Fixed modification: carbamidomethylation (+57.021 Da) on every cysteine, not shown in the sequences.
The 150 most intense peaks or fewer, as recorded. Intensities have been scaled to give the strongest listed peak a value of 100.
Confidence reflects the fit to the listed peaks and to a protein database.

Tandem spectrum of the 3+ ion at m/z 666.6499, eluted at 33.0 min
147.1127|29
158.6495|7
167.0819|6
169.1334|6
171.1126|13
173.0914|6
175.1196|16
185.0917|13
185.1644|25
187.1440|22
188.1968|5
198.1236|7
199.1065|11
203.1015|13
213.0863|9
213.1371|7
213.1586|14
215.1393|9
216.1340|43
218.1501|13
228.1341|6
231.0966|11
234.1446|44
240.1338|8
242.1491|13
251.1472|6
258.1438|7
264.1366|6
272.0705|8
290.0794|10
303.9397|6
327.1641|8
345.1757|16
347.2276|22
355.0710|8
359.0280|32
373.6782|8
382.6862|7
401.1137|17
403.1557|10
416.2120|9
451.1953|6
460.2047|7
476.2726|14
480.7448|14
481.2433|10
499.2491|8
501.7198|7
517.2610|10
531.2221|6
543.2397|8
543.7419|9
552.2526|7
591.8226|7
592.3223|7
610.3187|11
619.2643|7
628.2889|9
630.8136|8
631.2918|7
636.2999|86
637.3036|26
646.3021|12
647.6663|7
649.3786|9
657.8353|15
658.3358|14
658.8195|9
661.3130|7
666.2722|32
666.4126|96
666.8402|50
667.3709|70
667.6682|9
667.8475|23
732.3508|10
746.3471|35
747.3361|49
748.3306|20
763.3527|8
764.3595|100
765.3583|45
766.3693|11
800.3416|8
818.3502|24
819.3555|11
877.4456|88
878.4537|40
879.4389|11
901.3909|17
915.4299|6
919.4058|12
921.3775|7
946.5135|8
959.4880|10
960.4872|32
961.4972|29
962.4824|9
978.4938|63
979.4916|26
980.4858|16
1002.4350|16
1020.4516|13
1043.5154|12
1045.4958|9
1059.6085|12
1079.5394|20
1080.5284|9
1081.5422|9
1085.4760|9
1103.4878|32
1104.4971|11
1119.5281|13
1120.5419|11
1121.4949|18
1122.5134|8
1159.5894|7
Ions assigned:
147.1127 y1 +K
234.1446 y2 +S
347.2276 y3 +L
476.2726 y4 +E
636.2999 y5 +C
764.3595 y6 +Q
382.6862 y6(2+)
877.4456 y7 +L
978.4938 y8 +T
1079.5394 y9 +T
216.1340 b2 +SK
345.1757 b3 +E
173.0914 b3(2+)
416.2120 b4 +A
517.2610 b5 +T
646.3021 b6 +E
818.3502 b8 +GD
919.4058 b9 +T
460.2047 b9(2+)
1020.4516 b10 +T
1121.4949 b11 +T
746.3471 y6-18
747.3361 y6-17
373.6782 y6-18(2+)
960.4872 y8-18
480.7448 y8-18(2+)
198.1236 b2-18
199.1065 b2-17
327.1641 b3-18
499.2491 b5-18
628.2889 b6-18
800.3416 b8-18
901.3909 b9-18
451.1953 b9-18(2+)
1002.4350 b10-18
501.7198 b10-18(2+)
1103.4878 b11-18
552.2526 b11-18(2+)
185.0917 internal-TT-18
187.1440 internal-TL-28
203.1015 internal-TT
213.0863 internal-TE-18
215.1393 internal-TL
231.0966 internal-TE
240.1338 internal-KE-18
242.1491 internal-LQ
258.1438 internal-KE
272.0705 internal-CE-18
290.0794 internal-CE
531.2221 internal-LQCE
481.2433 y8-18(2+) iso1
637.3036 y5 iso1
765.3583 y6 iso1
819.3555 b8 iso1
878.4537 y7 iso1
961.4972 y8-18 iso1
979.4916 y8 iso1
1104.4971 b11-18 iso1
Possible identities:
1. SKEATEGDTTTLQCELSK, probability 0.99
Modifications: only the fixed ones
Formula: C80H136N22O35S
Precursor error: +1.0 ppm
Explained intensity: 60%
Cleavages seen: 15 of 17
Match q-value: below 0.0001
Observed mass: 1996.928 Da
Order taken from the database: S1-K2, G7-D8

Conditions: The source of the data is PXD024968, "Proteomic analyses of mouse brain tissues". Sample: Mus musculus. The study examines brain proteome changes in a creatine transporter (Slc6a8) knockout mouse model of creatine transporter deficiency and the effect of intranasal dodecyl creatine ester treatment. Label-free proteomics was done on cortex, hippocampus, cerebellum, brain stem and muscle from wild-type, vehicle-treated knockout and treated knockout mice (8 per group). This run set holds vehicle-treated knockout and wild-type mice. Tissue proteins run briefly into an SDS-PAGE gel, single band excised, trypsin digested; label-free shotgun LC-MS/MS on a Q Exactive HF; Mascot search against mouse SwissProt. Cleaved with trypsin. Tandem mass spectra were obtained on Q Exactive HF by means of HCD fragmentation.